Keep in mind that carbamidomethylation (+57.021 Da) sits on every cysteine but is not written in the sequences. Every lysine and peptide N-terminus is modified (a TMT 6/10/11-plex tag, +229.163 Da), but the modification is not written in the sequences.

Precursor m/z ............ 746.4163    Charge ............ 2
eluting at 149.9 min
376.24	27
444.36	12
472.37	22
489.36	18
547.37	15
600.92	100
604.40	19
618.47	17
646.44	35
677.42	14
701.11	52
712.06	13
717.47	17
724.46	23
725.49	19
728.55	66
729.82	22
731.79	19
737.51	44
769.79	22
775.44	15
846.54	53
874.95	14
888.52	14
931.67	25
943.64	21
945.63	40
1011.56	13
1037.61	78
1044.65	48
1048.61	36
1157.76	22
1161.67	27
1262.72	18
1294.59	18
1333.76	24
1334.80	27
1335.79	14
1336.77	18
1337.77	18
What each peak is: 846.54 b5; 1044.65 b7; 737.51 parent-18^2+; 945.63 b6; 1048.61 y8; 646.44 y5; 1161.67 y9; 1157.76 b8; 604.40 b3; 717.47 b4; 547.37 y4; 775.44 y6; 888.52 y7; 444.36 b2
Suggested sequence: TLCLEVVLCR, probability 0.99
Modifications: only the fixed ones
Molecular formula: C61[13C]4H115N16[15N]O18S2
Calculated monoisotopic mass: 1490.8152 Da
Precursor error: +1.9 ppm
Intensity explained: 35%
Source protein: DNA-dependent protein kinase catalytic subunit (PRKDC, P78527)
Observed mass: 1490.818 Da

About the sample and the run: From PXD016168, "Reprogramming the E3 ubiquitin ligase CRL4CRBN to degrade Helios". The sample is from Homo sapiens. Conditions of this sample: run type: fraction series; strain: Jurkat; material: cells; health: T-cell acute lymphoblastic leukemia cell line; time: 4 hours; tmt channels: vehicle (DMSO) x3, ALV1 1 µM, ALV2 1 µM; fraction: 10. Proteins were cut into peptides with trypsin. Tandem mass spectra were obtained on Orbitrap Fusion Lumos by means of CID fragmentation. Fragment masses are of low resolution, good to about 0.5 m/z.